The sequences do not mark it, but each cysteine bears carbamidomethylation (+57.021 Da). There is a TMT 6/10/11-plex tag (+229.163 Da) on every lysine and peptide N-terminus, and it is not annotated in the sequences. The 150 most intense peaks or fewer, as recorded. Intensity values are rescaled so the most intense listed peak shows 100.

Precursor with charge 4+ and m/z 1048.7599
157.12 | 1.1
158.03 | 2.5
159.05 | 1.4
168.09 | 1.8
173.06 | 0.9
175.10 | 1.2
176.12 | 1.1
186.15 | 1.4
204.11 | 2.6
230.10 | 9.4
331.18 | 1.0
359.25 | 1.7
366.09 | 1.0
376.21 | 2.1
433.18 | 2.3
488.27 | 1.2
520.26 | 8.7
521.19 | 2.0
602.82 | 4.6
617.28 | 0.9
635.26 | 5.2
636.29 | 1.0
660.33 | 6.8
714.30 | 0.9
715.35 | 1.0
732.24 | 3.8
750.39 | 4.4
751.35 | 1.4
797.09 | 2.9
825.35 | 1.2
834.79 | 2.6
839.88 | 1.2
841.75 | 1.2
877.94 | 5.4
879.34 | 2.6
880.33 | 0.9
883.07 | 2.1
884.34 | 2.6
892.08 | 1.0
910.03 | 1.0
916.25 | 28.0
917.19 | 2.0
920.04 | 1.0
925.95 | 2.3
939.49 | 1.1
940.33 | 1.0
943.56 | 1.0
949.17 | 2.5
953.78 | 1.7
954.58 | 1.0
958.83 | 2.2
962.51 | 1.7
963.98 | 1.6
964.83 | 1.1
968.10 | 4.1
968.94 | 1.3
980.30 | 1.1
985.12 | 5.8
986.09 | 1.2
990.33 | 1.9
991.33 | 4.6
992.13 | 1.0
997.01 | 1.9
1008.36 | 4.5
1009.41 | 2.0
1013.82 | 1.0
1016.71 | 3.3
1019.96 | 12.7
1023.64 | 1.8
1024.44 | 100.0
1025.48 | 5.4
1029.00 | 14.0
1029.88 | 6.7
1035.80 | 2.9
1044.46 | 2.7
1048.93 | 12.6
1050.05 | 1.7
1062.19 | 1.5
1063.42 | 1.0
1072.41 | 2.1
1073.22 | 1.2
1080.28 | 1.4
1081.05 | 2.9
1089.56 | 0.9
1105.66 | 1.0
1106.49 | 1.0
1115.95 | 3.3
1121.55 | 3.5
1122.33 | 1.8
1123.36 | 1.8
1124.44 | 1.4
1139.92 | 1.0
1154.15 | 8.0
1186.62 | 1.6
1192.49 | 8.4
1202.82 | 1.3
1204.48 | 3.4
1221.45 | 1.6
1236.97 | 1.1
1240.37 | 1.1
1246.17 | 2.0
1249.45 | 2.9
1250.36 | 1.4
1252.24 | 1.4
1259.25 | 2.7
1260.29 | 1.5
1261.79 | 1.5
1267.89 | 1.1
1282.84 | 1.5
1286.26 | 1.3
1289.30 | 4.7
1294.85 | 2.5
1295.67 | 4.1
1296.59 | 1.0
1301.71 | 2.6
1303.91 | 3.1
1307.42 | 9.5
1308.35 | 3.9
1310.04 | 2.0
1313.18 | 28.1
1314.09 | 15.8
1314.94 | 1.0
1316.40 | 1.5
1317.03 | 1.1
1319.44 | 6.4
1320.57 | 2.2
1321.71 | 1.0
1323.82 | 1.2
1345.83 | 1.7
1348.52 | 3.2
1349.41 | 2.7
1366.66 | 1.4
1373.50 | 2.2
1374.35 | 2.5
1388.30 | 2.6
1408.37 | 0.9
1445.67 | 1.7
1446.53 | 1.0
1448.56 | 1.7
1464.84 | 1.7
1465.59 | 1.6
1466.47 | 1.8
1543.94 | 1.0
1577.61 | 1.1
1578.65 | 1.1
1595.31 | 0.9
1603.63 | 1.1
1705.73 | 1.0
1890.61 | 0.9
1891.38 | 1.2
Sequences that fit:
* EEEDKDDEEKPKIEDVGS(+79.97)DEEDDSGK: high
Monoisotopic mass: 4191.0130 Da | Bond coverage: 10 of 25 | Species: Homo sapiens | Observed mass: 4191.010 Da | Residues the ladder does not order: E1-D6, E8-D15, V16-D19
Peak assignments:
376.21  y1
433.18  y2
520.26  y3
521.19  y3 iso1
602.82  b6++
635.26  y4
636.29  y4 iso1
660.33  b7++
750.39  y5
751.35  y5 iso1
879.34  y6
880.33  y6 iso1
916.25  b15+++
1008.36  y7
1009.41  y7 iso1
1024.44  p-H3PO4++++
1204.48  b6
1249.45  y10-H3PO4
1250.36  y10-H3PO4 iso1
1259.25  y17-H3PO4++
1319.44  b7
1320.57  b7 iso1
1348.52  y11-H3PO4
1349.41  y11-H3PO4 iso1
1388.30  y19-H3PO4++

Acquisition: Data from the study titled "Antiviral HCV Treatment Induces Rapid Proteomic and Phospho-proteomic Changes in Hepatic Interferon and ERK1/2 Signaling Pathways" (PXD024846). Sampled organism(s): Homo sapiens. Conditions of this sample: material: liver biopsy; clinical group: chronic hepatitis C virus infection; treatment: before and after direct-acting antiviral therapy mixed in TMT plex. Data acquired on Orbitrap Fusion. Fragment tolerance: 0.5 m/z.